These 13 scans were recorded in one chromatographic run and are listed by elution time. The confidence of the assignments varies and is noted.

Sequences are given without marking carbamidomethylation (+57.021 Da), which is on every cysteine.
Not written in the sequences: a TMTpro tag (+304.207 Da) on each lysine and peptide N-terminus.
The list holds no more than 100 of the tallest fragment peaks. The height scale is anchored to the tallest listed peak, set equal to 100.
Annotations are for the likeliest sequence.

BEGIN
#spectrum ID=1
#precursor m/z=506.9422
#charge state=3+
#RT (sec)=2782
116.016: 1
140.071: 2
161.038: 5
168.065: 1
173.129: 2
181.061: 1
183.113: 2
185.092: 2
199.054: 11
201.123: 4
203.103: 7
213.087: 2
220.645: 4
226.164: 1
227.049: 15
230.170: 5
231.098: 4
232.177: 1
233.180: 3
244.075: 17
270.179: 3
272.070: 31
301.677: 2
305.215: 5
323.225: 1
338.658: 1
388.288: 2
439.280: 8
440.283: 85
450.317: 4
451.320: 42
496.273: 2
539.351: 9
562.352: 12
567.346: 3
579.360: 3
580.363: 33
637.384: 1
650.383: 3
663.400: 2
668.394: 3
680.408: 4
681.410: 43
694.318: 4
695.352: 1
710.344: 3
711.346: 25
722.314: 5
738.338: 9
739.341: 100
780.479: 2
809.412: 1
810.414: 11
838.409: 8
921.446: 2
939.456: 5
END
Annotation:
y1+ +K 451.320
y1++ 226.164
y2+ +E 580.363
y3+ +T 681.410
y4+ +V 780.479
b3+ +CQ[-17.0265]Y 739.341
b4+ +V 838.409
b5+ +T 939.456
y2-H2O+ 562.352
y3-H2O+ 663.400
b3-NH3+ 722.314
b5-H2O+ 921.446
a3+ 711.346
a4+ 810.414
VT-CO internal 173.129
VT-H2O internal 183.113
VT internal 201.123
TE-CO internal 203.103
TE-H2O internal 213.087
TE internal 231.098
intact tag 305.215
ID: CQ[-17.0265]YVTEK
Confidence: moderate

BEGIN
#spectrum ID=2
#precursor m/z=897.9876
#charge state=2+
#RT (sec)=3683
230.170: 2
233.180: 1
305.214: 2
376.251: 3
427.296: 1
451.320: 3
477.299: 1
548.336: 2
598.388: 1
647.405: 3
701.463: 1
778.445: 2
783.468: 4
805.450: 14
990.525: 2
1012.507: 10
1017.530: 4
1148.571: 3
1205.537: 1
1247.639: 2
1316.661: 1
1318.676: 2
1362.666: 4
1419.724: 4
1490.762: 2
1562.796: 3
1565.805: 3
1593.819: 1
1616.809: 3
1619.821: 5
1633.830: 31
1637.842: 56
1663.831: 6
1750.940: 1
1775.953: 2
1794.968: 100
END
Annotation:
y1+ +K 451.320
y2+ +F 598.388
y4+ +GQ 783.468
y6+ +PD[+21.9819] 1017.530
y7+ +M 1148.571
y8+ +V 1247.639
y9+ +A 1318.676
y10+ +T 1419.724
b1+ +A 376.251
b2+ +T 477.299
b3+ +A 548.336
b4+ +V 647.405
b5+ +M 778.445
b7+ +PD[+21.9819] 1012.507
parent+ 1794.968
intact tag 305.214
ID: ATAVMPDGQFK plus a sodium ion in place of a proton (+21.982 Da), site not determined
Confidence: strong

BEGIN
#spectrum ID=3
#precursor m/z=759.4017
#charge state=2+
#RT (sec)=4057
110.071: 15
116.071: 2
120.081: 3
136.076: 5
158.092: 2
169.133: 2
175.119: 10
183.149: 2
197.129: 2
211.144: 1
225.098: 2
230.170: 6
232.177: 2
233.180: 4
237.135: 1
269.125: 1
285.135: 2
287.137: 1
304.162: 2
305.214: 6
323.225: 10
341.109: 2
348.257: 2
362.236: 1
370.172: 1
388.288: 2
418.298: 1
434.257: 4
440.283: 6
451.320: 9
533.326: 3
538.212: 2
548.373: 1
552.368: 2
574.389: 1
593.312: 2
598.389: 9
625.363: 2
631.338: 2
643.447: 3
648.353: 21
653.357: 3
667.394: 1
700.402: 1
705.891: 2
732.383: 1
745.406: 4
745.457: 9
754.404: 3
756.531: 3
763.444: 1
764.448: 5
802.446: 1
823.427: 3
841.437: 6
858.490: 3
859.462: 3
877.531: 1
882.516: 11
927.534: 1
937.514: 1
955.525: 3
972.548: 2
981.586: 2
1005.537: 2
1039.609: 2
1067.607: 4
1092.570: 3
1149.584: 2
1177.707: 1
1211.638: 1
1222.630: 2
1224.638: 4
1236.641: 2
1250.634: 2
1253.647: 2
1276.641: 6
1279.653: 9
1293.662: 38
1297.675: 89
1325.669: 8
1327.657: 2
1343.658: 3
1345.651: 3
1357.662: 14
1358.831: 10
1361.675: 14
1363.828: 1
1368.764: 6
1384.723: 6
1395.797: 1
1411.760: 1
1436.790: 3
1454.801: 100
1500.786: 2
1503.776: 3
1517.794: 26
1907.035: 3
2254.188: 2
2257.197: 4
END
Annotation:
y1+ +R 175.119
y2+ +E 304.162
b1+ +G 362.236
b4+ +SGF 653.357
b5+ +T 754.404
b6+ +S 841.437
b8+ +LL 1067.607
y1-NH3+ 158.092
y2-NH3+ 287.137
y6-CH4SO+ 700.402
y9-CH4SO+ 1005.537
y10-CH4SO+ 1092.570
b6-H2O+ 823.427
b10-H2O+ 1325.669
a4+ 625.363
a8+ 1039.609
parent+ 1517.794
Imm-F 120.081
intact tag 305.214
ID: GSGFTSLLM[+15.9949]ER
Confidence: strong
Calculated mass: 1516.7880 Da | Precursor mass error: +0.5 ppm | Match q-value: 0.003

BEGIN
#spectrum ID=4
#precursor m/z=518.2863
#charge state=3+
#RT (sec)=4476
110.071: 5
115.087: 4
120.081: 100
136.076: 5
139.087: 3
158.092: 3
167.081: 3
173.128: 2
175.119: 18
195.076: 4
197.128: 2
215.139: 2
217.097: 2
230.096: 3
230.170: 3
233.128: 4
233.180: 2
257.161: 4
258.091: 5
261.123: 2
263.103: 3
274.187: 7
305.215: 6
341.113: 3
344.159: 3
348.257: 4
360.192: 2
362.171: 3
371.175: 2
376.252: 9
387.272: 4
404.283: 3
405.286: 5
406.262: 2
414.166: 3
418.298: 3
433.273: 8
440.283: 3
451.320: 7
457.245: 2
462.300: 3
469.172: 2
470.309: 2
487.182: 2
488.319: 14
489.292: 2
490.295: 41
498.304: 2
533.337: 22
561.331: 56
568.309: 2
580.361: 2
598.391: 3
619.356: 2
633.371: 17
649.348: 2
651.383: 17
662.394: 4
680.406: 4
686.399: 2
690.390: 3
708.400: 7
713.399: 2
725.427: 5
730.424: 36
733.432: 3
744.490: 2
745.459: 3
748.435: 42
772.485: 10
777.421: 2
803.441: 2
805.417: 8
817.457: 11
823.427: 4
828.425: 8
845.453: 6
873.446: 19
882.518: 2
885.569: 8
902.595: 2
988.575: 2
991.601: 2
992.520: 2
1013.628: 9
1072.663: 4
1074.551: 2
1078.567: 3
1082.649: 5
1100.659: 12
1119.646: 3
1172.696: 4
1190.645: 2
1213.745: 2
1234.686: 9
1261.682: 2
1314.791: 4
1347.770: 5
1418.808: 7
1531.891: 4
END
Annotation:
y1+ +R 175.119
y2+ +V 274.187
y3+ +L 387.272
y4+ +T 488.319
y5+ +Y 651.383
y6+ +P 748.435
y7+ +D[-18.0106] 845.453
y8+ +F 992.520
b1+ +A 376.252
b2+ +G 433.273
b3+ +G 490.295
b4+ +A 561.331
b5+ +F 708.400
b6+ +D[-18.0106] 805.417
y1-NH3+ 158.092
y2-NH3+ 257.161
y4-H2O+ 470.309
y5-H2O+ 633.371
y6-H2O+ 730.424
y7-NH3+ 828.425
b5-H2O+ 690.390
a1+ 348.257
a3+ 462.300
a4+ 533.337
a5+ 680.406
a6+ 777.421
D[-18.0106]P-CO internal 167.081
D[-18.0106]P internal 195.076
TL-H2O internal 197.128
TL internal 215.139
PY-CO internal 233.128
PY internal 261.123
PYT-H2O internal 344.159
PYT internal 362.171
Imm-F 120.081
Imm-Y 136.076
intact tag 305.215
ID: AGGAFD[-18.0106]PYTLVR
Confidence: weak
Other possibilities: AGGAFDPYT[-18.0106]LVR [very weak]
Localization is not certain.

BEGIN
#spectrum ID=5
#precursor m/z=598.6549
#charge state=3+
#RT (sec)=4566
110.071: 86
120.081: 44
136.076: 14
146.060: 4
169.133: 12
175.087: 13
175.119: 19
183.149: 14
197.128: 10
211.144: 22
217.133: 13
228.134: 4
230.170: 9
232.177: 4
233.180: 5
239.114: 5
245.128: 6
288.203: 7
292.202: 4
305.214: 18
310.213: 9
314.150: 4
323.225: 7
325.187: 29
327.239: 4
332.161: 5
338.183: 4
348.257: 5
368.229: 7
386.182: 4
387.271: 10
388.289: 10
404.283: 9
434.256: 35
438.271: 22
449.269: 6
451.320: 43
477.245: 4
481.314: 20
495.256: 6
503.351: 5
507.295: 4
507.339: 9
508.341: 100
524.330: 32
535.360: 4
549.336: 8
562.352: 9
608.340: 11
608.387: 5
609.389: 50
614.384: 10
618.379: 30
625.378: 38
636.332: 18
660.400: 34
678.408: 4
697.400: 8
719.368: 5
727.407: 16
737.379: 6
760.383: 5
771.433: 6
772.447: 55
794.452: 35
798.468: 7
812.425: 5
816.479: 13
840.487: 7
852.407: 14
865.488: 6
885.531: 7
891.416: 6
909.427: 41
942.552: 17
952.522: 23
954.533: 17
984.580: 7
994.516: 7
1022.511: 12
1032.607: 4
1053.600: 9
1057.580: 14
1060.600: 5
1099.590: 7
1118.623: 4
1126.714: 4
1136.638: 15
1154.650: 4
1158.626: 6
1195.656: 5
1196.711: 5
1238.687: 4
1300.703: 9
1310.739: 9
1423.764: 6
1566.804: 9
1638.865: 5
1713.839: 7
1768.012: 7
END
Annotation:
y1+ +R 175.119
y2+ +L 288.203
y3+ +V 387.271
y4+ +H 524.330
y5+ +T 625.378
y6+ +F 772.447
y7+ +L 885.531
y8+ +G 942.552
y9+ +D 1057.580
y10+ +T 1158.626
b1+ +E 434.256
b2+ +W[+15.9949] 636.332
b3+ +T 737.379
b4+ +D 852.407
b5+ +G 909.427
b6+ +L 1022.511
b3-H2O+ 719.368
b5-H2O+ 891.416
a2+ 608.340
a6+ 994.516
THV internal 338.183
FTH internal 386.182
Imm-H 110.071
Imm-F 120.081
intact tag 305.214
ID: EW[+15.9949]TDGLFTHVLR
Confidence: moderate

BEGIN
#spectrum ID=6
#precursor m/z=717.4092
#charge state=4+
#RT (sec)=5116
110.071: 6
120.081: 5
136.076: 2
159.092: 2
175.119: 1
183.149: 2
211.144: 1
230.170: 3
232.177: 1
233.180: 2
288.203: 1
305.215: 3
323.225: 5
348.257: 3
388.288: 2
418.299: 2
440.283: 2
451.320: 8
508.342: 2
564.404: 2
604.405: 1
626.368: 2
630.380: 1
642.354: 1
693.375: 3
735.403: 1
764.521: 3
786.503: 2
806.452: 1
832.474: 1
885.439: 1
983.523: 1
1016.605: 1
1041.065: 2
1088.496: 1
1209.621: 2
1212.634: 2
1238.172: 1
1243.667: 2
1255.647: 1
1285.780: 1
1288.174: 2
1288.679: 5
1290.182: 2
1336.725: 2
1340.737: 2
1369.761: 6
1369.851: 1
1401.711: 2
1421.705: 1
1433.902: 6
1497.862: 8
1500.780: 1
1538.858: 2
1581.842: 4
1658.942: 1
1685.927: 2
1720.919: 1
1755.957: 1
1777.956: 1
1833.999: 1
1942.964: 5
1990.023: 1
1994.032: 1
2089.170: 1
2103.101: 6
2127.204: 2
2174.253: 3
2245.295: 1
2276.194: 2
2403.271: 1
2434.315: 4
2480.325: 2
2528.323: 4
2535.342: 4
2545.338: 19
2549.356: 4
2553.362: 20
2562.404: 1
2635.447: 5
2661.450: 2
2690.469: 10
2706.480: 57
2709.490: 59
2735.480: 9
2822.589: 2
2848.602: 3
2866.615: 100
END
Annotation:
y1+ +K 451.320
y2+ +L 564.404
y4+ +TV 764.521
y10+ 1369.761
y12+ +PD 1581.842
y17+ 2174.253
y18+ +A 2245.295
b4+ 693.375
b9+ 1285.780
b11+ +PD 1497.862
b14+ +SGN 1755.957
b17+ +PLD[+21.9819] 2103.101
y13-NH3+ 1720.919
y14-NH3+ 1833.999
parent+ 2866.615
intact tag 305.215
ID: STEAPLIIRPDSGNPLDTVLK with a sodium ion in place of a proton (+21.982 Da); the site is not settled
Confidence: weak

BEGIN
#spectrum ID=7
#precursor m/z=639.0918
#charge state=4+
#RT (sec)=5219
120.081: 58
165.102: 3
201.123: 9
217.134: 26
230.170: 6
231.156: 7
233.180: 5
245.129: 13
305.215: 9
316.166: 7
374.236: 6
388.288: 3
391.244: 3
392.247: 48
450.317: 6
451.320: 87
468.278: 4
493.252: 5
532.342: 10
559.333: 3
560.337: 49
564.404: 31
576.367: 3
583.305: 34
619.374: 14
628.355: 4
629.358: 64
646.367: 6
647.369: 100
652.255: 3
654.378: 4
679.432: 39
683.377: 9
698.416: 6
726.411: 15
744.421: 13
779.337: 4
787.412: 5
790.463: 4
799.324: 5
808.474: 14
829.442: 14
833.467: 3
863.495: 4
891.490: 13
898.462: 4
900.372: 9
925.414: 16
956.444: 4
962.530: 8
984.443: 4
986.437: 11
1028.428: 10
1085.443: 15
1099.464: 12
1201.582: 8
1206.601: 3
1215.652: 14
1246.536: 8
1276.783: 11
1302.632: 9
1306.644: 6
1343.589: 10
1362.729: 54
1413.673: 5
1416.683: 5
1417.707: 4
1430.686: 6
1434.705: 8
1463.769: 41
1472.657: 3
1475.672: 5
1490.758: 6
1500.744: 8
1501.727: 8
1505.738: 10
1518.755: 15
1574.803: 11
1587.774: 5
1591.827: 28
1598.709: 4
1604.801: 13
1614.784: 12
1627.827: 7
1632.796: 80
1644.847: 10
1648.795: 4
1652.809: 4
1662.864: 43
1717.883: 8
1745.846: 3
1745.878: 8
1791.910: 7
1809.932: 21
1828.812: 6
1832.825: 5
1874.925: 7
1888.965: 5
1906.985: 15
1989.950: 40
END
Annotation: no assignments
ID: no reliable match

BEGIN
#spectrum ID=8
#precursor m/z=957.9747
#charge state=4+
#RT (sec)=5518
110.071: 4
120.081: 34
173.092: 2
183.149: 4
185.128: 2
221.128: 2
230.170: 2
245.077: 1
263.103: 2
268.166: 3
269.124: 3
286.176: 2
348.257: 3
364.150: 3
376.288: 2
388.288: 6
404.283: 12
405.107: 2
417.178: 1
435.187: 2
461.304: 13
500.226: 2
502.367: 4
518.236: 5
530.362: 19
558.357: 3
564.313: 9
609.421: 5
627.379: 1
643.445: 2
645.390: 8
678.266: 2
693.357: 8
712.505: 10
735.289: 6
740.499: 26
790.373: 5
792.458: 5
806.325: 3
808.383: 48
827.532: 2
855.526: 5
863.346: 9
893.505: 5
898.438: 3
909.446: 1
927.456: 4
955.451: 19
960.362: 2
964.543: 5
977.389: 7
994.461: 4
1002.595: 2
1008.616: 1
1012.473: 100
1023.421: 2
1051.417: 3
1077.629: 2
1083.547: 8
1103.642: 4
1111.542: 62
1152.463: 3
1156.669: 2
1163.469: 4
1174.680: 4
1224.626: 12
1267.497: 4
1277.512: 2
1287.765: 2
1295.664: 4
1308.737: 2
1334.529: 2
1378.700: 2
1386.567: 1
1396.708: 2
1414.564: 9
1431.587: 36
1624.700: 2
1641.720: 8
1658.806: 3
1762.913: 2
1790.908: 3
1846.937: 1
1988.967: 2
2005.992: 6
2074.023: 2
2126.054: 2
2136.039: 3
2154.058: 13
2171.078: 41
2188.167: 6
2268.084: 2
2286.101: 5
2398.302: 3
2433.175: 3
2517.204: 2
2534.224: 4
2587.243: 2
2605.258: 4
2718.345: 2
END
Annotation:
y4+ 518.236
y5+ +C 678.266
y6+ +G 735.289
y7+ +A 806.325
y8+ +G 863.346
y9+ +N 977.389
y10+ +W 1163.469
y11+ +N 1277.512
y12+ +G 1334.529
y13+ +P 1431.587
y15+ +PI 1641.720
y16+ +K 2074.023
y17+ +P 2171.078
y18+ +D 2286.101
y19+ +F 2433.175
y20+ +T 2534.224
y21+ +A 2605.258
y22+ +I 2718.345
b1+ +V 404.283
b2+ +C 564.313
b3+ +E 693.357
b4+ +D 808.383
b5+ +F 955.451
b6+ +G 1012.473
b7+ +V 1111.542
b8+ +I 1224.626
b9+ +A 1295.664
b10+ +T 1396.708
b12+ +FD 1658.806
b14+ +PK 2188.167
b16+ +PI 2398.302
y2-NH3+ 263.103
y3-NH3+ 364.150
y4-H2O+ 500.226
y9-NH3+ 960.362
y13-NH3+ 1414.564
y15-NH3+ 1624.700
y17-NH3+ 2154.058
y18-H2O+ 2268.084
y20-NH3+ 2517.204
y21-H2O+ 2587.243
b4-H2O+ 790.373
b6-H2O+ 994.461
b10-H2O+ 1378.700
a1+ 376.288
a5+ 927.456
a7+ 1083.547
AT internal 173.092
IA internal 185.128
ED internal 245.077
IPG internal 268.166
PGN internal 269.124
IAT internal 286.176
CED internal 405.107
ATFD internal 435.187
PK-CO internal 502.367
PK internal 530.362
KPI internal 643.445
DPK internal 645.390
PKPI internal 740.499
FDPK internal 792.458
Imm-H 110.071
Imm-F 120.081
ID: VCEDFGVIATFDPKPIPGNWNGAGCHTNF
Confidence: very strong
Calculated mass: 3827.8685 Da | Precursor mass error: +0.3 ppm | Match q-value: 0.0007

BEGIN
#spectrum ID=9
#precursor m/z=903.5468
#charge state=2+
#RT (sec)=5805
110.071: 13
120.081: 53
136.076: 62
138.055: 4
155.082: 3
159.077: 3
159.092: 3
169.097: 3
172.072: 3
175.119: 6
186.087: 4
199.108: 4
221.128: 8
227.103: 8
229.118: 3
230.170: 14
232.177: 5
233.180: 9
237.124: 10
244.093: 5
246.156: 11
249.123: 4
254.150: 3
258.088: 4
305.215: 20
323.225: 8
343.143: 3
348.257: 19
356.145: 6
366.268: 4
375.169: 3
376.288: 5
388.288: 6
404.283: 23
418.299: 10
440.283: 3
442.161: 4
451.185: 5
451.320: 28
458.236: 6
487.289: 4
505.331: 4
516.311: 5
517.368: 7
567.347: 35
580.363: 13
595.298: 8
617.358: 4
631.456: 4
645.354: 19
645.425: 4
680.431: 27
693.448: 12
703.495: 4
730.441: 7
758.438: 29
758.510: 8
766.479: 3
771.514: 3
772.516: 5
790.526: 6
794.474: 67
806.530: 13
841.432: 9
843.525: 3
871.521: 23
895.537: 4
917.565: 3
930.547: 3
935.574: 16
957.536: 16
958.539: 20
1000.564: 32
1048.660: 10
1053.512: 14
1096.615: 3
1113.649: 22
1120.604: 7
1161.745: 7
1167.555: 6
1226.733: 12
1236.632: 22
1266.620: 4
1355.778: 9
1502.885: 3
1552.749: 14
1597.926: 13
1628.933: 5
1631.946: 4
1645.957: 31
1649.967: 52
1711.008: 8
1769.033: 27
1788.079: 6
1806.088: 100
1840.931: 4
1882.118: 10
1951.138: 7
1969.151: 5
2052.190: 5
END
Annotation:
y1+ +K 451.320
y2+ +E 580.363
y3+ +L 693.448
y4+ +L 806.530
y5+ +E 935.574
y6+ +I 1048.660
y7+ +L 1161.745
b2+ +PN 516.311
b3+ +E 645.354
b4+ +L 758.438
b5+ +I 871.521
b6+ +E 1000.564
b7+ +L 1113.649
b8+ +L 1226.733
b9+ +E 1355.778
y5-H2O+ 917.565
b7-NH3+ 1096.615
a3+ 617.358
a4+ 730.441
a5+ 843.525
parent+ 1806.088
intact tag 305.215
ID: PNELIELLEK
Confidence: very strong
Calculated mass: 1805.0795 Da | Precursor mass error: -0.3 ppm | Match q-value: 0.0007

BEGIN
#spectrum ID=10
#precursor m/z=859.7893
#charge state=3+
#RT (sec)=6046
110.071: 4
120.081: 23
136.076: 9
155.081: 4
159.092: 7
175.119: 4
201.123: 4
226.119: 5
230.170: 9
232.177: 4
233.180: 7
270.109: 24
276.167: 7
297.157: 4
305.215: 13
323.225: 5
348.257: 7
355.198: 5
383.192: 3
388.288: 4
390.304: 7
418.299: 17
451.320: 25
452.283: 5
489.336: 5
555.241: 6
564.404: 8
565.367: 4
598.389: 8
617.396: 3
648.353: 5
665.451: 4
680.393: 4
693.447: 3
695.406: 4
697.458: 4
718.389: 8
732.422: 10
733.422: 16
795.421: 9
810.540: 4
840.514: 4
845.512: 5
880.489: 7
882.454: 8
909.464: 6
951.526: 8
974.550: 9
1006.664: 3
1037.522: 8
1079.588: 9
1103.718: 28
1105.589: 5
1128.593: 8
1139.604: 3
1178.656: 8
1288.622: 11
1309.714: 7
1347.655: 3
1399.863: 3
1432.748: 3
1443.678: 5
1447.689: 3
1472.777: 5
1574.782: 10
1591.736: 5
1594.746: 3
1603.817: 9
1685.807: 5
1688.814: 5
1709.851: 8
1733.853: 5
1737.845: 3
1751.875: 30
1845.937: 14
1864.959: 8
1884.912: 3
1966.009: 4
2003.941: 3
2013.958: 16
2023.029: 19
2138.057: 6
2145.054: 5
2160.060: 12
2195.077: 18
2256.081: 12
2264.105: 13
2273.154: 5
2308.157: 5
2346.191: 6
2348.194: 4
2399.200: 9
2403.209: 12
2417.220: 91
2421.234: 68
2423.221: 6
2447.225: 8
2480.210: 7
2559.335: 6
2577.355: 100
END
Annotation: no assignments
ID: no confident match

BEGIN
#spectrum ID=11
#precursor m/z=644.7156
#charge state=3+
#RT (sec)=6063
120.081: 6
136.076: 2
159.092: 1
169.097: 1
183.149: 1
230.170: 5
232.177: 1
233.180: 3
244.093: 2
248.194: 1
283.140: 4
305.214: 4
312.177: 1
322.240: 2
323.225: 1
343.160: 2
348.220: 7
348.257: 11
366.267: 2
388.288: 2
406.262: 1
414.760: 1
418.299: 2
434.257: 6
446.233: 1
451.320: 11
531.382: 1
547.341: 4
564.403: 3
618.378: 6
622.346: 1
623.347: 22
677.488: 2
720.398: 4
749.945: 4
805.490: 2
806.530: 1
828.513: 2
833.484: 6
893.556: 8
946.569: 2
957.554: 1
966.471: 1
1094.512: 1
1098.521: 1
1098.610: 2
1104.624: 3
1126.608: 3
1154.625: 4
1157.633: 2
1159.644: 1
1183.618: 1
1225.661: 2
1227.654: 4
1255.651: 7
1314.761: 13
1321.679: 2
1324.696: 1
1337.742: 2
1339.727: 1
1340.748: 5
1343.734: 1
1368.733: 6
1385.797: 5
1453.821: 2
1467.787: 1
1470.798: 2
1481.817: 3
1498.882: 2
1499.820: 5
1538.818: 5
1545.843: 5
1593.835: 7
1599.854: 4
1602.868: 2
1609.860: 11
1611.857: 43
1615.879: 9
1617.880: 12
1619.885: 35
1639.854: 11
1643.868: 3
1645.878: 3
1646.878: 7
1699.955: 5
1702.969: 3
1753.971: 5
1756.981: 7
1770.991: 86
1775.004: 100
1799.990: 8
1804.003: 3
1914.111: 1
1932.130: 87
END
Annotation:
y1+ +K 451.320
y2+ +I 564.403
y3+ +L 677.488
y4++ +E[+21.9819] 414.760
y5+ +E 957.554
y8+ +PLF 1314.761
y9+ +A 1385.797
y10+ +L 1498.882
y10++ 749.945
b1+ +E 434.257
b2+ +L 547.341
b3+ +A 618.378
b5+ +PL 828.513
b7+ +FE 1104.624
b8+ +E[+21.9819] 1255.651
b9+ +L 1368.733
b10+ +I 1481.817
a1+ 406.262
a8+ 1227.654
a9+ 1340.748
a10+ 1453.821
parent+ 1932.130
Imm-F 120.081
intact tag 305.214
ID: ELAPLFEELIK with a sodium ion in place of a proton (+21.982 Da) (unlocalised)
Confidence: weak

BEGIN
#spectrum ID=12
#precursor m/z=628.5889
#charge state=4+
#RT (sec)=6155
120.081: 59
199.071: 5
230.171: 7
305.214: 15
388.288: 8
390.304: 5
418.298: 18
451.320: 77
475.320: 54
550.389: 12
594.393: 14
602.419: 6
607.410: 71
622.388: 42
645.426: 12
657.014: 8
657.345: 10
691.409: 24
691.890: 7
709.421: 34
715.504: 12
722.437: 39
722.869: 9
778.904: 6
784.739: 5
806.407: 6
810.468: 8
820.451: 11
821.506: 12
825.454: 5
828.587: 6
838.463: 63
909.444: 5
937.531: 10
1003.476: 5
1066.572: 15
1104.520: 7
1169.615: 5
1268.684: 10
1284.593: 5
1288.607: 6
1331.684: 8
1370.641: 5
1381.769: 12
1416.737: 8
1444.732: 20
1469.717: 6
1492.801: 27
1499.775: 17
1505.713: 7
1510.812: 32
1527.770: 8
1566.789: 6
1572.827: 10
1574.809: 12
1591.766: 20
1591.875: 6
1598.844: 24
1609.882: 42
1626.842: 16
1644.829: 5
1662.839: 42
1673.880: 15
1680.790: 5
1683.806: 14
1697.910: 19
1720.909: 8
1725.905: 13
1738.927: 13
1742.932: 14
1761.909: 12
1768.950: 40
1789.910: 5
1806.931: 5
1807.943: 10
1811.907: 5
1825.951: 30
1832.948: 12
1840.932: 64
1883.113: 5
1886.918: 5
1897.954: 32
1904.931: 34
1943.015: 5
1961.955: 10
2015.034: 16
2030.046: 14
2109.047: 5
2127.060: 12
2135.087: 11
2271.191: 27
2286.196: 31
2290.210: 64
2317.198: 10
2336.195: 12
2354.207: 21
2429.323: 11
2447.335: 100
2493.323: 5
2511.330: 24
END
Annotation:
y1+ +K 451.320
y2+ +V 550.389
y3+ +G 607.410
y4+ +D 722.437
y5+ +V 821.506
y11+ 1574.809
y12+ +V 1673.880
b1+ +L 418.298
b2+ +G 475.320
b3+ +F 622.388
b4+ +S 709.421
b5+ +E 838.463
b6+ +V 937.531
b7+ +E[+37.9469] 1104.520
b10+ +LVQ 1444.732
b11+ +M[+15.9949] 1591.766
b13+ +VV 1789.910
b14+ +D 1904.931
b15+ +G 1961.955
y11-CH4SO+ 1510.812
y11-H2O++ 778.904
y12-CH4SO+ 1609.882
y13-CH4SO+ 1738.927
y14-CH4SO+ 1825.951
y16-CH4SO+ 2030.046
b4-H2O+ 691.409
b5-H2O+ 820.451
b11-CH4SO+ 1527.770
b12-CH4SO+ 1626.842
b13-CH4SO+ 1725.905
b14-CH4SO+ 1840.932
b14-H2O+ 1886.918
b15-CH4SO+ 1897.954
a1+ 390.304
a3+ 594.393
a5+ 810.468
a10+ 1416.737
a13+ 1761.909
parent+ 2511.330
Imm-F 120.081
intact tag 305.214
ID: LGFSEVELVQM[+15.9949]VVDGVK with a calcium ion in place of two protons (+37.947 Da); the site is not settled
Confidence: strong

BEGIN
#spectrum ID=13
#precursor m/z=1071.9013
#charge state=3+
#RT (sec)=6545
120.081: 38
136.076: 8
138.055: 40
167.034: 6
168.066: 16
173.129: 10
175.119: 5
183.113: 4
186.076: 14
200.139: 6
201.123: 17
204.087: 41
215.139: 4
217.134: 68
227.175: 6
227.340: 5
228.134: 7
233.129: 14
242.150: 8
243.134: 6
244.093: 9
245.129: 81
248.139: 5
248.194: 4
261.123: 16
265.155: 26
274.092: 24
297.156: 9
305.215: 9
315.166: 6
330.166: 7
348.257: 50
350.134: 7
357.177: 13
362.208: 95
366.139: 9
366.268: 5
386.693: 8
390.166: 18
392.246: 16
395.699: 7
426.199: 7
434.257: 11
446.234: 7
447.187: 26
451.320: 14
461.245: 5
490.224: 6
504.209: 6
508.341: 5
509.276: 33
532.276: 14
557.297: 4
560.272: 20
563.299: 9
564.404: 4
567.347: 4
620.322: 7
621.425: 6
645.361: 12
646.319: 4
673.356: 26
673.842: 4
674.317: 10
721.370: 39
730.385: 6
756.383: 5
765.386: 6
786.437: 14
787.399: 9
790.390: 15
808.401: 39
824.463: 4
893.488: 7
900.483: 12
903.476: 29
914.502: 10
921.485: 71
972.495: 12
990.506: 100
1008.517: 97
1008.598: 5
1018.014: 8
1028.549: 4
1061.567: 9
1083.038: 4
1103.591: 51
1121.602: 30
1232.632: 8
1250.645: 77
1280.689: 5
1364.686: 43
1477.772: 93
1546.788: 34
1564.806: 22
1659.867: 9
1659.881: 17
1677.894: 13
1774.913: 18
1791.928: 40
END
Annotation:
y2+ +FV 265.155
y3+ +P 362.208
y4+ +F 509.276
b1+ +E 434.257
b2+ +E 563.299
b3+ +G 620.322
b4+ +T 721.370
b5+ +S 808.401
b6+ +L 921.485
b7+ +S 1008.517
b8+ +L 1121.602
b9+ +E 1250.645
b10+ +N 1364.686
b11+ +L 1477.772
b12+ +S 1564.806
b13+ +L 1677.894
b14+ +N 1791.928
b5-H2O+ 790.390
b6-H2O+ 903.476
b7-H2O+ 990.506
b8-H2O+ 1103.591
b9-H2O+ 1232.632
b12-H2O+ 1546.788
b13-H2O+ 1659.881
b14-NH3+ 1774.913
a6+ 893.488
SL-CO internal 173.129
SL-H2O internal 183.113
NL-CO internal 200.139
SL internal 201.123
LE-CO internal 215.139
FP-CO internal 217.134
LL internal 227.175
NL internal 228.134
PY-CO internal 233.129
LQ internal 242.150
LE internal 243.134
EN internal 244.093
FP internal 245.129
PY internal 261.123
NLS-H2O internal 297.156
NLS internal 315.166
SLE internal 330.166
YEG internal 350.134
LEN internal 357.177
PYE internal 390.166
PYEG internal 447.187
NPYE internal 504.209
PYEGL internal 560.272
PYEGLL internal 673.356
Imm-F 120.081
Imm-Y 136.076
intact tag 305.215
ID: EEGTSLSLENLSLNPYEGLLLQFPFV
Confidence: very strong
Calculated mass: 3212.6818 Da | Precursor mass error: +0.1 ppm | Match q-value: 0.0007

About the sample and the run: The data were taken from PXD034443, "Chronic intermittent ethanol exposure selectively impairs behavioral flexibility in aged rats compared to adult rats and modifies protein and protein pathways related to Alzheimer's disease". Taxon: Rattus norvegicus. Conditions of this sample: material: hippocampus; time: aged (70 weeks old at start); tmt mix: ethanol gavage and water gavage rats; fraction: 6. The protease used was trypsin. These spectra were measured on Q Exactive HF.